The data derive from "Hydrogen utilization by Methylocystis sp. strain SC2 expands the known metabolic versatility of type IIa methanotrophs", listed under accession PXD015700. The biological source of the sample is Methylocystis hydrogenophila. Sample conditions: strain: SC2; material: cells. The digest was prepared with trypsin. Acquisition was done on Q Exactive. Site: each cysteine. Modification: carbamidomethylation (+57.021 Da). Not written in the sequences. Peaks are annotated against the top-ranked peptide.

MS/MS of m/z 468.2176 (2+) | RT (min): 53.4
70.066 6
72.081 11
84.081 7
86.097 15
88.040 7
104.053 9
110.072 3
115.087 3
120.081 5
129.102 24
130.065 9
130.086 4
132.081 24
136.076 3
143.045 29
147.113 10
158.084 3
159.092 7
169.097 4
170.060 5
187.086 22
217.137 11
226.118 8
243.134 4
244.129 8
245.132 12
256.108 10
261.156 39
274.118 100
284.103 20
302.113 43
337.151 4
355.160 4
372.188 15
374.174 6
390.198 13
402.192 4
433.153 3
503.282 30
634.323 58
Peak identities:
- 84.081: K-17 immonium
- 86.097: L/I immonium
- 88.040: a1
- 104.053: M immonium
- 129.102: y1-18
- 130.086: y1-17
- 147.113: y1
- 159.092: W immonium
- 217.137: internal-ML-28
- 243.134: internal-LE
- 244.129: y2-17
- 245.132: internal-ML
- 261.156: y2
- 274.118: a2
- 284.103: b2-18
- 302.113: b2
- 372.188: y3-18
- 374.174: internal-MLE
- 390.198: y3
- 402.192: y6-17(2+)
- 433.153: b3
- 503.282: y4
- 634.323: y5
Sequences that fit:
* DWMLENK [very high, 99%]
Calculated mass: 934.4219 Da; Precursor error: -1.3 ppm; Intensity explained: 75%; Backbone bonds with an ion: 5 of 6; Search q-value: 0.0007; Order not fixed by the main ion series: D1-W2